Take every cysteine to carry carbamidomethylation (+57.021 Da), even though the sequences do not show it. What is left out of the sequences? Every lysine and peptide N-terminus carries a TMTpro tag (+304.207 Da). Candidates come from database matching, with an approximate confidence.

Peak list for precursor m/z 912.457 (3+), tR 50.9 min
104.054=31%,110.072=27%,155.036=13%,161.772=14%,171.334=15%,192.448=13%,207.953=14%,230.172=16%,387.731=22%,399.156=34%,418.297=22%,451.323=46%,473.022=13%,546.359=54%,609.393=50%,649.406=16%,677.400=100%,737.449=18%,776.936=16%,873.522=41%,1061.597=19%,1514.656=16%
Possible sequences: {"LQMPVMGMTPADDFCQGTK": "strong"}
Modified residues: only the fixed ones
Chemical formula: C105[13C]14H193N25[15N]4O35S4
Explained intensity: 71%
Cleavages seen: 8 of 18
From protein: Dihydropyrimidinase-related protein 4 (Dpysl4, O35098)
Position in protein: 76-94
Taxon: Mus musculus
Neutral mass: 2734.349 Da
Identified fragments: 451.32 [y1], 609.39 [y3], 737.45 [y4], 418.30 [b1], 546.36 [b2], 677.40 [b3], 873.52 [b5], 1061.60 [b7], 649.41 [a3], 399.16 [int PADD], 104.05 [Imm-M]

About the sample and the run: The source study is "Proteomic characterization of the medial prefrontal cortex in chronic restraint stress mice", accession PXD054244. In terms of species, the sample is from Mus musculus. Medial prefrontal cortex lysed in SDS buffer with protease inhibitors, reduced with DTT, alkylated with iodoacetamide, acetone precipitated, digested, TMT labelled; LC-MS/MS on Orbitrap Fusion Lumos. The digestion used trypsin. Analysis was carried out on Orbitrap Fusion Lumos.